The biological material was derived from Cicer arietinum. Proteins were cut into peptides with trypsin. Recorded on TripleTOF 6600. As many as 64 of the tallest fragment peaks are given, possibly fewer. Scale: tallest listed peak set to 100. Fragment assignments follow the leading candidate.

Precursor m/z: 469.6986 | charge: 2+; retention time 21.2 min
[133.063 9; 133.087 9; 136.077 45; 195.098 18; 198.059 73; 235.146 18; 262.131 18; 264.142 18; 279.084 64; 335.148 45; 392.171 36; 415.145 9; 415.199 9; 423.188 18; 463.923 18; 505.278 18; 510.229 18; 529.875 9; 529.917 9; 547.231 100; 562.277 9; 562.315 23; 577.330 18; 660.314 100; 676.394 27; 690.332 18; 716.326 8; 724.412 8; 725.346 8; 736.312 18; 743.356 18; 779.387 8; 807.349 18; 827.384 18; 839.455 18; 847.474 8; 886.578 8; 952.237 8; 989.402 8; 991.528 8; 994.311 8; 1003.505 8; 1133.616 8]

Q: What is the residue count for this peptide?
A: 7 residues in total.

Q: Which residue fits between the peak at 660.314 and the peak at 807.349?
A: A difference of 147.035 is observed; it matches methionine (M) with oxidation, residue mass 147.035.

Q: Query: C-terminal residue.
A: Arginine [R].

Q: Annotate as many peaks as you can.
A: b_2 at 279.084, y_2 at 335.148, b_3 at 392.171, y_4 at 547.231, y_5 at 660.314, y_6-CH4SO at 743.356, y_6 at 807.349

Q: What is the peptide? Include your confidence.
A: MM(+15.99)IPDC(+57.02)R, 90%

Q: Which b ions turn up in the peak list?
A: b2 and b3.

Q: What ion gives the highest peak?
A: The peak at m/z 547.231 is the ion y_4, which here means the last 4 residues (PDCR), charge 1+.